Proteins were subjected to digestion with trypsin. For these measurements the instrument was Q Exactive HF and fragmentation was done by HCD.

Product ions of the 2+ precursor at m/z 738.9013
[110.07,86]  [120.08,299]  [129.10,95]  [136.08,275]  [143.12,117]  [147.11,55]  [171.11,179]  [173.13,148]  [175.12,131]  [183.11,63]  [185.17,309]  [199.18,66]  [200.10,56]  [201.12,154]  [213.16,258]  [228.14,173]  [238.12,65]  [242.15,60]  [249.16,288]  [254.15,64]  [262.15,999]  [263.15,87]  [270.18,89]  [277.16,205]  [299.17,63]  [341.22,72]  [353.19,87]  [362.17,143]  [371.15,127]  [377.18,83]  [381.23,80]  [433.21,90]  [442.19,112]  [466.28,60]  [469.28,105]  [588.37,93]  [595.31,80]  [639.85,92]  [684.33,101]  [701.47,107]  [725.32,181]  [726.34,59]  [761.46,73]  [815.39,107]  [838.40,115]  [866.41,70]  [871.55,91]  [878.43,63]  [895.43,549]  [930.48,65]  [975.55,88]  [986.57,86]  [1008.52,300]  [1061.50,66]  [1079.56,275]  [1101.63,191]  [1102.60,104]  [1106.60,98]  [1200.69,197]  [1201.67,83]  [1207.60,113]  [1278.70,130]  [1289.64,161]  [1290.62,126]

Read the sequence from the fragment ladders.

The neutral mass calculated from the precursor m/z 738.9013 and charge 2+ is 1475.788 Da.

From a start of water plus a proton (19.018), the y ions read from the C-terminal end:
y1 175.12: +156.10 = R
y2 262.15: +87.03 = S
y3 377.18: +115.03 = possibly D
y? 725.32: +348.14 = residues left unassigned
y? 838.40: +113.08 = L/I
y? 895.43: +57.03 = G
y? 1008.52: +113.09 = L/I
y? 1079.56: +71.04 = A
y? 1207.60: +128.04 = Q
From the last y ion to the whole peptide (MH+): 269.20 = a gap that may be L/I + R (this step gives no order)

Take a proton (1.007) as the start and read the b series from the N-terminus:
b2 171.11: +170.10 = a gap that may be A + V, or G + L/I (this step gives no order)
b3 270.18: +99.07 = V
b5 469.28: +199.10 = a gap that may be A + Q (this step gives no order)

Reading, N- to C-terminus: <170.10>VQALGL<348.14><115.03>SR (unresolved stretches are given as masses). Any L could be I.

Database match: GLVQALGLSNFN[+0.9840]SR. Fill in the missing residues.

170.10 Da is GL, whose residues add up to 170.106.
348.14 Da is SNF, whose residues add up to 348.143.
115.03 Da is N[+0.9840], whose residues add up to 115.027.
Calculated mass 1475.773 Da; observed 1475.788 Da.

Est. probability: 99%
What each peak is: 262.15 = y2 | 895.43 = y8 | 185.17 = LV-CO internal | 1008.52 = y9 | 120.08 = F immonium | 1079.56 = y10 | 213.16 = LV internal | 725.32 = y6 | 171.11 = b2 | 228.14 = VQ internal | 1289.64 = y12-NH3 | 201.12 = LS internal | 173.13 = LS-CO internal | 175.12 = y1 | 143.12 = a2 | 838.40 = y7 | 1207.60 = y11 | 469.28 = b5 | 270.18 = b3 | 377.18 = y3 | 595.31 = y11-H2O 2+ | 341.22 = LVQ internal | 183.11 = LS-H2O internal | 299.17 = VQA internal | 242.15 = ALG internal | 200.10 = QA internal